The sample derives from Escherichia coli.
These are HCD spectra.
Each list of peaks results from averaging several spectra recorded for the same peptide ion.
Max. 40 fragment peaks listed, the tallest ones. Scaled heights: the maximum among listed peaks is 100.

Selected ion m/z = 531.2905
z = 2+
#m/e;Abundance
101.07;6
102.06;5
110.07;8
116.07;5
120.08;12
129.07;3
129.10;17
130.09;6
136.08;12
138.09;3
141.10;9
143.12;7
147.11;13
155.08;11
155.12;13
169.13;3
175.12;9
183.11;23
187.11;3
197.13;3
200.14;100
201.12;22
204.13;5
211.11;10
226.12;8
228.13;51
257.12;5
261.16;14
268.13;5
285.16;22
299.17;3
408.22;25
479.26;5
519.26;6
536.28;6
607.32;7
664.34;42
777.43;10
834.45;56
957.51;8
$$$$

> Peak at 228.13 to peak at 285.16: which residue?
gap=57.03; residue=glycine (G); residue mass=57.02

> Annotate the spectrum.
147.11: y1
204.13: y2
261.16: y3
408.22: y4
536.28: y5
607.32: y6
664.34: y7
777.43: y8
834.45: y9
228.13: b2
285.16: b3
129.10: y1-H2O
130.09: y1-NH3
187.11: y2-NH3
519.26: y5-NH3
211.11: b2-NH3
268.13: b3-NH3
200.14: a2
129.07: internal GA
257.12: internal GAQ
299.17: internal GLGA
101.07: imm. Q
120.08: imm. F

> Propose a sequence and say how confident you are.
NLGLGAQFGGK
Match probability: 0.99

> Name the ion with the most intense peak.
The peak at m/z 200.14 comes from a2, that is, the first 2 residues (NL), charge 1+, minus CO.